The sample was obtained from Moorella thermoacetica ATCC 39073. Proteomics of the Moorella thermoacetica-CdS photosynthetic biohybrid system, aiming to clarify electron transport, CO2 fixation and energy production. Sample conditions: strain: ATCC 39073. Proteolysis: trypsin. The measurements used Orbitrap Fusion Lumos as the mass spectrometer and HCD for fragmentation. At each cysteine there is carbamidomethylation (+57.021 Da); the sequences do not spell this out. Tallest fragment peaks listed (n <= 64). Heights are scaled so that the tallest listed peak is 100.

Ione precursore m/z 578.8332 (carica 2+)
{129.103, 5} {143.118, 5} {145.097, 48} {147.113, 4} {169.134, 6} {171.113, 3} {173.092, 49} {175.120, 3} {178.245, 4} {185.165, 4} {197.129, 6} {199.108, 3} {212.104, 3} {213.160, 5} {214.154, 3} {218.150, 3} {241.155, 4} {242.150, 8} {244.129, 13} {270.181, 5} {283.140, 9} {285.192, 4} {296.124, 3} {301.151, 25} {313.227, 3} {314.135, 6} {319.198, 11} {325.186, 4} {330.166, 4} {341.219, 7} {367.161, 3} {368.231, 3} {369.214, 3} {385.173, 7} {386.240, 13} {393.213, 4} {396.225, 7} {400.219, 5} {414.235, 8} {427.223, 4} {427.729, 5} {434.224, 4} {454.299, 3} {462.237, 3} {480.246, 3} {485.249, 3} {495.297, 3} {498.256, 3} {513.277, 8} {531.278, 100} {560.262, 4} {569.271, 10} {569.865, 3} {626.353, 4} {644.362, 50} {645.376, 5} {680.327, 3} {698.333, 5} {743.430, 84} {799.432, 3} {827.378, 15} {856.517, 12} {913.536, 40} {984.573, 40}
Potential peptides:
  TAAGIVLPDTAK, probability 0.99
Calculated monoisotopic mass: 1155.6499 Da
Precursor mass error: +1.6 ppm
Explained intensity: 80%
Cleavages seen: 10 of 11
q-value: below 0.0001
Residues whose order the peaks leave open: T1-A2
Peak labels: 129.103 is y1-H2O+, 143.118 is internal GI-CO, 145.097 is a2+, 147.113 is y1+, 171.113 is internal GI, 173.092 is b2+, 185.165 is internal IV-CO, 213.160 is internal IV, 218.150 is y2+, 242.150 is internal AGI, 244.129 is b3+, 270.181 is internal GIV, 283.140 is b4-H2O+, 296.124 is internal PDT-H2O, 301.151 is b4+, 314.135 is internal PDT, 319.198 is y3+, 341.219 is internal AGIV, 385.173 is internal PDTA, 386.240 is a5+, 396.225 is b5-H2O+, 414.235 is b5+, 434.224 is y4+, 495.297 is b6-H2O+, 531.278 is y5+, 626.353 is y6-H2O+, 644.362 is y6+, 743.430 is y7+, 856.517 is y8+, 913.536 is y9+, 984.573 is y10+
Likely interfering peptide: EPLASAEEPVD/2 at m/z 578.77, with 330.166 is y3+, 498.256 is b5+, 698.333 is b7+, 827.378 is b8+